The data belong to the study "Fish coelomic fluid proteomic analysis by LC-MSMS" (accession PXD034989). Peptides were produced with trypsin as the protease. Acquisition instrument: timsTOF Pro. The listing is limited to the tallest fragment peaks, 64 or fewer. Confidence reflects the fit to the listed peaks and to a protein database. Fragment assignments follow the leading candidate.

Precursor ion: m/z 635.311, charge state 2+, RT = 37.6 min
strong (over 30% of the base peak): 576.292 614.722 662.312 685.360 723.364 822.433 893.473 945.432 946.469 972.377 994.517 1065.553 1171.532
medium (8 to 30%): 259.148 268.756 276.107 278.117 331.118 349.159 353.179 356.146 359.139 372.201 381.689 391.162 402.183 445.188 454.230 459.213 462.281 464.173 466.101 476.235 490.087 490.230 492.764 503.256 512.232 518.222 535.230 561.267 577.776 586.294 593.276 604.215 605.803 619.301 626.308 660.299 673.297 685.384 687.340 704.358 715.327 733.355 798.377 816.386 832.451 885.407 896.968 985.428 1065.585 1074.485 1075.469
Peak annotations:
576.29: y5
723.36: y6
822.43: y7
893.47: y8
994.52: y9
1065.55: y10
353.18: y6-18^2
359.14: b4-18
626.31: parent-18^2
391.16: int(FDQ)
490.23: int(VFDQ)
Potential peptides:
1. GM[Oxidation]ATAVFDQVSK (confidence 99%)
Modifications: oxidation on M2
Elemental formula: C54H88N14O19S
Bond coverage: 6 of 11
Observed mass: 1268.607 Da
Order not shown by the fragments: G1-M2, D8-K12